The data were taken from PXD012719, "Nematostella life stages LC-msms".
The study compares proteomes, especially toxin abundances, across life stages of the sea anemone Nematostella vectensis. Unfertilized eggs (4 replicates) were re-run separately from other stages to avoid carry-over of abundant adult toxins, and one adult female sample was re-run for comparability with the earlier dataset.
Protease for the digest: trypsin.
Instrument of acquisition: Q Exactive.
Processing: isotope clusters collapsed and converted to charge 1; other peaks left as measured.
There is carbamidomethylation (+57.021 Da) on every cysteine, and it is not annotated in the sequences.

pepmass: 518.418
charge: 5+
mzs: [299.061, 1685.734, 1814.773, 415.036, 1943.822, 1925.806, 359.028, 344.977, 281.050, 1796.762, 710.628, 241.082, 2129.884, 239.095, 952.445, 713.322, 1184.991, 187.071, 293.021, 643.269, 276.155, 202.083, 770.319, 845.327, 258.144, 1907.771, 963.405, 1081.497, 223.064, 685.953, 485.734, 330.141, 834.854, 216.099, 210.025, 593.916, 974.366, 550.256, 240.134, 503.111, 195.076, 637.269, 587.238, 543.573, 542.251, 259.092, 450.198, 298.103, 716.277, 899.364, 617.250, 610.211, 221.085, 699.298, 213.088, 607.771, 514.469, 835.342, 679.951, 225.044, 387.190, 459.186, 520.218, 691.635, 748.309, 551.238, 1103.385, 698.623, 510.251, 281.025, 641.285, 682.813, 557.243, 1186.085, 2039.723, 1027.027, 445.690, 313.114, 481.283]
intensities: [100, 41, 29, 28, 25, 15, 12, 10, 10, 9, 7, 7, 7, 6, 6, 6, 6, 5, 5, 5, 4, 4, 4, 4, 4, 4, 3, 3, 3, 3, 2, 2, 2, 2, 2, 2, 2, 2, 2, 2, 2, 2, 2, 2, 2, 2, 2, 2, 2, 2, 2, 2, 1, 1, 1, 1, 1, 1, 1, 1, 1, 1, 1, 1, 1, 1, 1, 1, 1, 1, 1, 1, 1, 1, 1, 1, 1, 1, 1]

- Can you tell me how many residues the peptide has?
  The peptide is 22 residues long.

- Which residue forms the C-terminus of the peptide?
  Lysine, K.

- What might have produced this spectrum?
  NSQEGEEEGEREDEEKGNHEEK
Conf.: almost certain, 99%
Runners-up: none

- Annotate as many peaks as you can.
  187.071 = EG internal, 202.083 = b2, 216.099 = SQ internal, 241.082 = EE-H2O internal, 258.144 = y2-H2O, 259.092 = EE internal, 276.155 = y2, 313.114 = b3-NH3, 330.141 = b3, 387.190 = y3-H2O, 459.186 = b4, 485.734 = y8++, 542.251 = y4, 543.573 = y13+++, 550.256 = y9++, 607.771 = y10++, 691.635 = y17+++, 710.628 = y18+++, 713.322 = y6, 834.854 = y14-NH3++, 899.364 = y15-NH3++, 952.445 = y8-H2O, 963.405 = y16-H2O++, 1081.497 = y9-H2O, 1184.991 = y20-H2O++, 1685.734 = y14, 1796.762 = y15-H2O, 1814.773 = y15, 1925.806 = y16-H2O, 1943.822 = y16, 2129.884 = y18

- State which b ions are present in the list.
  b2, b3 and b4.

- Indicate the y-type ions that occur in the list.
  y2, y4, y6, y8, y9, y10, y13, y14, y15, y16, y17 and y18.

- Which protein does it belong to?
  Mitochondrial import receptor subunit TOM70 (NEMVEDRAFT_v1g234457, A7RTM1), residues 37 to 58.

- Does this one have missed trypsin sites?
  Missed after R11 and K16; count 2.